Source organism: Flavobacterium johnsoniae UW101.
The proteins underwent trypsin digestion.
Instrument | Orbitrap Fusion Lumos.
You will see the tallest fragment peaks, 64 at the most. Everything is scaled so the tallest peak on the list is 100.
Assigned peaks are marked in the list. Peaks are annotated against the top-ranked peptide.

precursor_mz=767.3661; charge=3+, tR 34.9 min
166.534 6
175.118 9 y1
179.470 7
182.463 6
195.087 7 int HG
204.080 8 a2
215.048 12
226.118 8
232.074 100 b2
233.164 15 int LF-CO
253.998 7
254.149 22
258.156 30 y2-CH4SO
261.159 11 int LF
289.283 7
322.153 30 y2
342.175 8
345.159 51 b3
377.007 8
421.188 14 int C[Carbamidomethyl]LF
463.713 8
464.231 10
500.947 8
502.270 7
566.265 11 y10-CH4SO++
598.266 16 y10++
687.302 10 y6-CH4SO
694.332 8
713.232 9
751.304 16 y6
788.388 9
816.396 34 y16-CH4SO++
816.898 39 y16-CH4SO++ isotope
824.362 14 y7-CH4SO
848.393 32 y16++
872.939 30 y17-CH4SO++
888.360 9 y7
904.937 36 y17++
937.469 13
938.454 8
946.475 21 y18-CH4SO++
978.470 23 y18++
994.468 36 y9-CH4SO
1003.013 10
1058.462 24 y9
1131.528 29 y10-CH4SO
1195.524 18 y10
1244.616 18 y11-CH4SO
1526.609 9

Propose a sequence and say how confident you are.
AC[Carbamidomethyl]LFLGSGSVIHGLHGEQDM[Oxidation]R, secure

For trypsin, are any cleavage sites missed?
There are none.